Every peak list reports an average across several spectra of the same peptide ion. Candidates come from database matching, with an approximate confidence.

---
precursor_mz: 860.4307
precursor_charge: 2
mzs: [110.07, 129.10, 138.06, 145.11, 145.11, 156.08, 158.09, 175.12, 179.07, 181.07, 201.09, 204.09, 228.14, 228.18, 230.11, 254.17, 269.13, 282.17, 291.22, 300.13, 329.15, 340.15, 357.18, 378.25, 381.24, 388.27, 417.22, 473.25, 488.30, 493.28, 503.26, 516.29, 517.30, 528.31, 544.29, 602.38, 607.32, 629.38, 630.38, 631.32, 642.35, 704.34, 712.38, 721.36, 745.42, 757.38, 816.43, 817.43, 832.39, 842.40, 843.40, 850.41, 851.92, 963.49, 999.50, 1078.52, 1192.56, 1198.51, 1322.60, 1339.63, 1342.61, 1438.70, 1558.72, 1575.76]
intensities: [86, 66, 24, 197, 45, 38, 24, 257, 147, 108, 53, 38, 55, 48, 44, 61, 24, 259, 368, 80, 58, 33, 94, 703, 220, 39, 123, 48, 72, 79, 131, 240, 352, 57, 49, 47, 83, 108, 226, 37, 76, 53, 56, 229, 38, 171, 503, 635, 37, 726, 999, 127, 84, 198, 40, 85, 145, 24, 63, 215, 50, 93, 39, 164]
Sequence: [iTRAQ4plex]-HVFNDLENNDSK[iTRAQ4plex] [0.99]
PTMs: an iTRAQ 4-plex tag on the N-terminus and an iTRAQ 4-plex tag on K12; Molecular formula: C68[13C]6H114N20[15N]2O25; Theoretical neutral mass: 1718.8467 Da; Backbone bonds with an ion: 11 of 11; Order not shown by the fragments: none
Interpreted peaks: 378.25: y2, 291.22: y1, 282.17: b1, 721.36: y5, 381.24: b2, 1339.63: y10, 963.49: y7, 145.11: cleaved tag, 757.38: b5, 1192.56: y9, 850.41: y6, 357.18: int. LEN, 1438.70: y11, 110.07: Imm-H, 1078.52: y8, 851.92: precursor-NH3^2+, 607.32: y4, 493.28: y3, 642.35: b4, 1322.60: y10-NH3, 254.17: a1, 528.31: b3, 704.34: y5-NH3, 473.25: y7-H2O^2+, 999.50: b7, 832.39: y6-H2O

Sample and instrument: This sample is of Plasmodium falciparum origin. The data were collected using HCD fragmentation.